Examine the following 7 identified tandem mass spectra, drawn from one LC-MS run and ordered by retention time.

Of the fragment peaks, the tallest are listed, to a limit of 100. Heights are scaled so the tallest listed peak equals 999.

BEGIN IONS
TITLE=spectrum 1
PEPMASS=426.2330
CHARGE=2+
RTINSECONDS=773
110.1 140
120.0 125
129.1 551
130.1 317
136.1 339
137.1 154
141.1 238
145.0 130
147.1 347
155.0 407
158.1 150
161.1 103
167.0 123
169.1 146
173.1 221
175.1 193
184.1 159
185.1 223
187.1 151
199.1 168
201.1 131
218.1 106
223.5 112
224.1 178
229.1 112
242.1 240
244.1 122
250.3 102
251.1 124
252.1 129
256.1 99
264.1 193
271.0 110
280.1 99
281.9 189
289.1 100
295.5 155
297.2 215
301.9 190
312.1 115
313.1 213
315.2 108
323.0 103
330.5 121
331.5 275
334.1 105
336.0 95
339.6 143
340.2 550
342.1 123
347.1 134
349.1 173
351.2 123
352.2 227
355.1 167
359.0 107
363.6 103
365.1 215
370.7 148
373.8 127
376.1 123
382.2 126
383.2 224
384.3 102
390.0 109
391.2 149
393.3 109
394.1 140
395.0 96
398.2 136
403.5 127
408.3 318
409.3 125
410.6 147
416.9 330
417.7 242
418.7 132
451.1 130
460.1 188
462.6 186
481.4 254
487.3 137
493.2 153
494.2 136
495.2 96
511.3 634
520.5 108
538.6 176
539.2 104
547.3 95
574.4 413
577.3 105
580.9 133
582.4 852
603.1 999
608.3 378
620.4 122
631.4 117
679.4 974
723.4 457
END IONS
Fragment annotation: y1 +R[Label:13C(6)15N(4)] = 185.1, y3 +TP = 383.2, y4 +Q = 511.3, y5 +A = 582.4, y6 +P = 679.4, y6 2+ = 340.2, b2 +AT = 173.1, b2-H2O = 155.0, b3-H2O = 252.1, a2 = 145.0, a3 = 242.1, prec-H2O 2+ = 416.9
Match: ATPAQTPR[Label:13C(6)15N(4)] (0.99)
Mods: a heavy SILAC label on R8
Formula: C29[13C]6H60N8[15N]4O12
Theoretical neutral mass: 850.4536 Da
Explained intensity: 24%
Bonds covered: 5 of 7
Residues the ladder does not order: A1-T2, T6-P7

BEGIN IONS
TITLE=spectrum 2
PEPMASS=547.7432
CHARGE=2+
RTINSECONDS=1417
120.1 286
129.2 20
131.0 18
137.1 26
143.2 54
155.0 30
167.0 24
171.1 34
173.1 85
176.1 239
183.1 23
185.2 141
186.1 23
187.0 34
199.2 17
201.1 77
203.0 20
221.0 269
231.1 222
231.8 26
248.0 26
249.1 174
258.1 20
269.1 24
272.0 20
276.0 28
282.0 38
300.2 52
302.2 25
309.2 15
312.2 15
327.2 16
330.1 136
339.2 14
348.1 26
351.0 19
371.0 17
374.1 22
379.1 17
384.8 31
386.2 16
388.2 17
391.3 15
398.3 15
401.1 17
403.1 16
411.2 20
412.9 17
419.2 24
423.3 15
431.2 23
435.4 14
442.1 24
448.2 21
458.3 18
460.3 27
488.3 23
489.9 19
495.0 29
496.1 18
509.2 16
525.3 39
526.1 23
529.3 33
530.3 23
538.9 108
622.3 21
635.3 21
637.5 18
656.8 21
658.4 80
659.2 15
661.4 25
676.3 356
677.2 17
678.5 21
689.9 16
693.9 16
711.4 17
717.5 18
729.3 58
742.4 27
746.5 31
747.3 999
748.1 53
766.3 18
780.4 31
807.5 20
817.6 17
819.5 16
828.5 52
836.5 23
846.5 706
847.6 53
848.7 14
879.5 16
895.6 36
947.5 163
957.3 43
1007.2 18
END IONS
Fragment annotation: y1 +R[Label:13C(6)15N(4)] = 185.2, y2 +D = 300.2, y3 +C[Carbamidomethyl] = 460.3, y5 +ES = 676.3, y6 +A = 747.3, y6 2+ = 374.1, y7 +V = 846.5, y8 +T = 947.5, b2 +FT = 249.1, b3 +V = 348.1, b4 +A = 419.2, b6 +ES = 635.3, y3-H2O = 442.1, y4-H2O = 529.3, y5-H2O = 658.4, y6-H2O = 729.3, y7-H2O = 828.5, b2-H2O = 231.1, a2 = 221.0, prec-H2O 2+ = 538.9, y5-H2O isotope = 659.2, y5 isotope = 677.2, y7 isotope = 847.6
Match: FTVAESC[Carbamidomethyl]DR[Label:13C(6)15N(4)] (0.99)
Mods: carbamidomethylation on C7 and a heavy SILAC label on R9
Formula: C38[13C]6H69N9[15N]4O17S
Theoretical neutral mass: 1093.4738 Da
Explained intensity: 60%
Bonds covered: 7 of 8
Residues the ladder does not order: E5-S6

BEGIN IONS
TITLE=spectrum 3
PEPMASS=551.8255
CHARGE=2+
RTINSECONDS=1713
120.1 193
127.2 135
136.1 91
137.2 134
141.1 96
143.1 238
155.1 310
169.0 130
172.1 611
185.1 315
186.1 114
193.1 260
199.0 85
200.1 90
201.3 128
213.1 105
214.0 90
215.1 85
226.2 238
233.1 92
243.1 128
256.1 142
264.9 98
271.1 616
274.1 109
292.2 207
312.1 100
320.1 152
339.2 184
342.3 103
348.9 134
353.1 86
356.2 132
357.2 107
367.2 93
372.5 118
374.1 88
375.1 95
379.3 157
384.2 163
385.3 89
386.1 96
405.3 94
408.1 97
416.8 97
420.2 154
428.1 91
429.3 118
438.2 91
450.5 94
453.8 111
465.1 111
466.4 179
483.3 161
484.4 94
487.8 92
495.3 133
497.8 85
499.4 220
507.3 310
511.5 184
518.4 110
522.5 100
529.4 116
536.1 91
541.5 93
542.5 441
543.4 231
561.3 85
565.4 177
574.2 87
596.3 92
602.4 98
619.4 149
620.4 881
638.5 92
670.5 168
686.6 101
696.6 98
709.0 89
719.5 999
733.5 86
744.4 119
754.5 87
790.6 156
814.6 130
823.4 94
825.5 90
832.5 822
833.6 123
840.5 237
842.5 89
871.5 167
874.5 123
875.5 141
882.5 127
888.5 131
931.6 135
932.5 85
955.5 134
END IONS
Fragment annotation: y1 +K[Label:13C(6)15N(2)] = 155.1, y2 +H = 292.2, y3 +Q = 420.2, y4 +S = 507.3, y5 +L = 620.4, y6 +V = 719.5, y7 +L = 832.5, y8 +V = 931.6, b2 +GN = 172.1, b3 +V = 271.1, b4 +L = 384.2, b5 +V = 483.3, y1-H2O = 137.2, y5-H2O = 602.4, b4-NH3 = 367.2, a3 = 243.1, a4 = 356.2, prec-H2O 2+ = 542.5, y7 isotope = 833.6, y8 isotope = 932.5
Match: GNVLVLSQHK[Label:13C(6)15N(2)] (0.99)
Mods: a heavy SILAC label on K10
Formula: C42[13C]6H83N13[15N]2O14
Theoretical neutral mass: 1101.6386 Da
Explained intensity: 40%
Bonds covered: 8 of 9
Residues the ladder does not order: G1-N2

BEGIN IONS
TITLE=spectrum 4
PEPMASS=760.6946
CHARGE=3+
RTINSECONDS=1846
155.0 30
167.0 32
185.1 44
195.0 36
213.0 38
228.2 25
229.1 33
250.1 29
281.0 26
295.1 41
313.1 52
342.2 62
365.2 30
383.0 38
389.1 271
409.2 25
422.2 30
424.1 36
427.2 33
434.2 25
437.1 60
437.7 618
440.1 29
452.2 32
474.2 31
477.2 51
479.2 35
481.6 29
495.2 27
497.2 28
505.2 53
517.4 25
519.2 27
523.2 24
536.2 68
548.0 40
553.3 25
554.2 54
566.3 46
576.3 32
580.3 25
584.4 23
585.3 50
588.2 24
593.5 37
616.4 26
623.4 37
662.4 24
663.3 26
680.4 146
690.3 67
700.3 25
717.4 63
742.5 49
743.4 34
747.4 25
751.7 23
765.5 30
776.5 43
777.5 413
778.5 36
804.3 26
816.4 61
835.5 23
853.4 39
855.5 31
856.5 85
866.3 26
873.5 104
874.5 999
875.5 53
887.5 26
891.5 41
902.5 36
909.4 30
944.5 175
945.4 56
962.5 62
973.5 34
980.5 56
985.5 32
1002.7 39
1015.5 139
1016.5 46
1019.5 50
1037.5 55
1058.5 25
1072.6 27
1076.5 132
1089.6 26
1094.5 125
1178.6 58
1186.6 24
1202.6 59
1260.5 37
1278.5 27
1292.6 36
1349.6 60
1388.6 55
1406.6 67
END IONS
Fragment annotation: y1 +R[Label:13C(6)15N(4)] = 185.1, y4 +PGI = 452.2, y6 +GG = 566.3, y7 +G = 623.4, y8 +G = 680.4, y9 +P = 777.5, y9 2+ = 389.1, y10 +P = 874.5, y10 2+ = 437.7, y12 +SQ = 1089.6, y13 +P = 1186.6, b4 = 229.1, b7 +PGG = 440.1, b8 +G = 497.2, b9 +G = 554.2, b12 +PGG = 765.5, b14 +GS = 909.4, b15 +A = 980.5, b16 +G = 1037.5, b17 +G = 1094.5, b19 +PS = 1278.5, b20 +Q = 1406.6, y8-H2O = 662.4, y10-H2O = 856.5, y11-NH3 = 985.5, y12-NH3 = 1072.6, b6-H2O = 365.2, b7-H2O = 422.2, b11-H2O = 690.3, b12-H2O = 747.4, b13-H2O = 804.3, b16-H2O = 1019.5, b17-H2O = 1076.5, b19-H2O = 1260.5, b20-H2O = 1388.6, y9 isotope = 778.5, y10 isotope = 875.5
Match: GGGGPGGGGPGGGSAGGPSQPPGGGGPGIR[Label:13C(6)15N(4)] (0.99)
Mods: a heavy SILAC label on R30
Formula: C86[13C]6H144N30[15N]4O34
Theoretical neutral mass: 2279.0667 Da
Explained intensity: 59%
Bonds covered: 18 of 29
Residues the ladder does not order: P5-G7, P10-G12, G13-S14, P27-I29

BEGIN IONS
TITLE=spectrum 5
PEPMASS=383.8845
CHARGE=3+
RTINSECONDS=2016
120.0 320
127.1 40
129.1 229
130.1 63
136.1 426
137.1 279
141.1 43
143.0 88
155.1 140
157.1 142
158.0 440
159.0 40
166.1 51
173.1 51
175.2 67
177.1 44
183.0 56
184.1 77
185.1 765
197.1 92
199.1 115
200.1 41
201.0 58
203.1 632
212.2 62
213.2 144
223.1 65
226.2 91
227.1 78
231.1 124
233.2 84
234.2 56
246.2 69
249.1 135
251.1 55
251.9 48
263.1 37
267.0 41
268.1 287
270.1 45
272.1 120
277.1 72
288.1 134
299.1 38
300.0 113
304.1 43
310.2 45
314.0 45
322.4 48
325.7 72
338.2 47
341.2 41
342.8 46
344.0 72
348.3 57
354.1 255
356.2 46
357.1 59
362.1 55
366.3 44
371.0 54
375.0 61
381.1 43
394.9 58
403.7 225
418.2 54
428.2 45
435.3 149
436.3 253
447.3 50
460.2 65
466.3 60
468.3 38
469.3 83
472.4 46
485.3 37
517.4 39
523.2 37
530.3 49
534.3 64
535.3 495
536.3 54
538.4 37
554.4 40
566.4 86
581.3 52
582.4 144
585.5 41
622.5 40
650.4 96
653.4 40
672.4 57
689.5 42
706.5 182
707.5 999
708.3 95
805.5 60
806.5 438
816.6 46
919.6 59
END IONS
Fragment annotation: y1 +R[Label:13C(6)15N(4)] = 185.1, y3 +K[Label:13C(6)15N(2)]D = 436.3, y4 +V = 535.3, y4 2+ = 268.1, y5 +D = 650.4, y5 2+ = 325.7, y6 +G = 707.5, y6 2+ = 354.1, y7 +V = 806.5, y7 2+ = 403.7, y8 +L = 919.6, b2 +MV = 231.1, y4-H2O = 517.4, a2 = 203.1, y4 isotope = 536.3, y6 isotope = 708.3
Match: MVLVGDVK[Label:13C(6)15N(2)]DR[Label:13C(6)15N(4)] (0.99)
Mods: a heavy SILAC label on K8 and a heavy SILAC label on R10
Formula: C36[13C]12H86N8[15N]6O15S
Theoretical neutral mass: 1148.6342 Da
Explained intensity: 41%
Bonds covered: 7 of 9
Residues the ladder does not order: M1-V2, K8-D9

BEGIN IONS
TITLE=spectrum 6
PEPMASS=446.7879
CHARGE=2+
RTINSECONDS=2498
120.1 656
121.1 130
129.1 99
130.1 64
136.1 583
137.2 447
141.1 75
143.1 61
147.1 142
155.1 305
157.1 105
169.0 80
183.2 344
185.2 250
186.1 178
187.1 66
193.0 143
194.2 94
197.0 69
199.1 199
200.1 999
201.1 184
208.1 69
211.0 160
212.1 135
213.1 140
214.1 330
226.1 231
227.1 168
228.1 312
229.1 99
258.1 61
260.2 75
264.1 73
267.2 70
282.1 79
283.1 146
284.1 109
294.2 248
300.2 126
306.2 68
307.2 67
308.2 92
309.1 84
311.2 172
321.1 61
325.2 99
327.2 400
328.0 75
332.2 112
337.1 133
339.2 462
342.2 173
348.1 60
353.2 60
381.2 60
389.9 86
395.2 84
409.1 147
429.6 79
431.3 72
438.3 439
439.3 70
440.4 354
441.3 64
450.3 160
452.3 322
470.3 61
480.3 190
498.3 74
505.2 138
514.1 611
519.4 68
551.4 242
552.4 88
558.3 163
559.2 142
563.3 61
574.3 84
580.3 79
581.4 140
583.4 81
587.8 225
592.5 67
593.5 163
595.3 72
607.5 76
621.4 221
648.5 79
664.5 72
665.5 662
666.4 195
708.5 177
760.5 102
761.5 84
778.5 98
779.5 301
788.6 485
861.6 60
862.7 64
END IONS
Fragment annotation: y1 +K[Label:13C(6)15N(2)] = 155.1, y2 +A = 226.1, y3 +L = 339.2, y4 +I = 452.3, y5 +V = 551.4, y6 +N = 665.5, y7 +L = 778.5, y7 2+ = 389.9, b2 +NL = 228.1, b3 +N = 342.2, b4 +V = 441.3, y2-H2O = 208.1, y3-H2O = 321.1, y6-NH3 = 648.5, b2-NH3 = 211.0, b3-NH3 = 325.2, a2 = 200.1, prec-H2O 2+ = 438.3, y5 isotope = 552.4, y6 isotope = 666.4
Match: NLNVILAK[Label:13C(6)15N(2)] (0.99)
Mods: a heavy SILAC label on K8
Formula: C34[13C]6H73N9[15N]2O11
Theoretical neutral mass: 891.5633 Da
Explained intensity: 30%
Bonds covered: 7 of 7
Residues the ladder does not order: none

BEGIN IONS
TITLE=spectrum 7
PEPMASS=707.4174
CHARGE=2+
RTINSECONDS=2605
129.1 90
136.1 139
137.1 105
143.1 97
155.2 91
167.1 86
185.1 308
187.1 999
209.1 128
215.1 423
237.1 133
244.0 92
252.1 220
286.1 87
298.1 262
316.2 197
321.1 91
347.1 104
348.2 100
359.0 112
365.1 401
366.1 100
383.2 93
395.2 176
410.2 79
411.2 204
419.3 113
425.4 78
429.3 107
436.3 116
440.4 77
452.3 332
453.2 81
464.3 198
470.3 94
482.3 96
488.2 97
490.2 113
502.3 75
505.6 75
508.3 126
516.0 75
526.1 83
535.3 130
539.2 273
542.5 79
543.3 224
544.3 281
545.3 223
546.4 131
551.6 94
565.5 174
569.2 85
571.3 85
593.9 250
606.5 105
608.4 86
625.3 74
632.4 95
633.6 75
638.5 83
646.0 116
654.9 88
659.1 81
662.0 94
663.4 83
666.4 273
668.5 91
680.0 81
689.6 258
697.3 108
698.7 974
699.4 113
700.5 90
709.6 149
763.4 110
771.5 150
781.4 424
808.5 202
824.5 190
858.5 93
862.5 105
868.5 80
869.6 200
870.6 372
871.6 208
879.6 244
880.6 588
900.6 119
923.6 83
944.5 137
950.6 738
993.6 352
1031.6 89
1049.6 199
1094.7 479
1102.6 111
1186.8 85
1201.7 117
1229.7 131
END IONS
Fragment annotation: y1 +K[Label:13C(6)15N(2)] = 155.2, y4 +PSL = 452.3, y5 +S = 539.2, y6 +V = 638.5, y8 +GL = 808.5, y9 +A = 879.6, y9 2+ = 440.4, y10 +A = 950.6, y11 +V = 1049.6, y12 +H = 1186.8, y12 2+ = 593.9, b3 +LNH = 365.1, b4 +V = 464.3, b5 +A = 535.3, b6 +A = 606.5, b7 +G = 663.4, b3-H2O = 347.1, b9-NH3 = 858.5, b10-H2O = 944.5, a4 = 436.3, prec-H2O 2+ = 698.7, b3 isotope = 366.1, y4 isotope = 453.2
Match: LNHVAAGLVSPSLK[Label:13C(6)15N(2)] (0.99)
Mods: a heavy SILAC label on K14
Formula: C57[13C]6H108N16[15N]2O18
Theoretical neutral mass: 1412.8231 Da
Explained intensity: 29%
Bonds covered: 10 of 13
Residues the ladder does not order: L1-N2, P11-L13

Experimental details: Sample from Homo sapiens. Proteins were subjected to digestion with trypsin. Instrument: Orbitrap Ascend, HCD. Fragment m/z values are accurate only to about 0.5.